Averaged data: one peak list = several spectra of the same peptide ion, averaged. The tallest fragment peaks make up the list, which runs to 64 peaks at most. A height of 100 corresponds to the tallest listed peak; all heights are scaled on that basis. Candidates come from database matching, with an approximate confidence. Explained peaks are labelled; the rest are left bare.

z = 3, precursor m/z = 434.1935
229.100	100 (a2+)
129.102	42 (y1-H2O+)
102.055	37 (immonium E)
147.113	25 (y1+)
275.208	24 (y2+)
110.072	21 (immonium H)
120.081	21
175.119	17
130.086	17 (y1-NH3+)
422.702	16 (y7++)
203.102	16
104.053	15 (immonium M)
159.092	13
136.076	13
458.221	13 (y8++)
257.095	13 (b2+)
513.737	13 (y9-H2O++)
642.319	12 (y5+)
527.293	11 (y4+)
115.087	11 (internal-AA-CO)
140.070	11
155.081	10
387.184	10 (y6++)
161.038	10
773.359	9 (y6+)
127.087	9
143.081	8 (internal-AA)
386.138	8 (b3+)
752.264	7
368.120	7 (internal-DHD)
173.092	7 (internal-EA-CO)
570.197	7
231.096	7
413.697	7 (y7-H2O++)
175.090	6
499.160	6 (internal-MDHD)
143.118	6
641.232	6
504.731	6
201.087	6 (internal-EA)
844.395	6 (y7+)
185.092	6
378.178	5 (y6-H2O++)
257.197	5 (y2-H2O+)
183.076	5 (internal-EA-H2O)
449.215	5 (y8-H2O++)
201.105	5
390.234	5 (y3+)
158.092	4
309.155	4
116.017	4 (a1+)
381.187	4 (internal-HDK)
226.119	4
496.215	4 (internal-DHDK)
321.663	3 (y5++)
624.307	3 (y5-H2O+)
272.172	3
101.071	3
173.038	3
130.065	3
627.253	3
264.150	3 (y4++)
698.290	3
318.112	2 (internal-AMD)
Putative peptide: C[Pyro-carbamidomethyl]LEAAMDHDKK
Posterior probability: 99%
Monoisotopic mass: 1299.5588 Da | Intensity explained: 70% | Backbone bonds with an ion: 9 of 10 | Organism: Escherichia coli | Residues whose order the peaks leave open: C1-L2

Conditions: The sample was taken from Escherichia coli. The spectra were recorded with HCD fragmentation.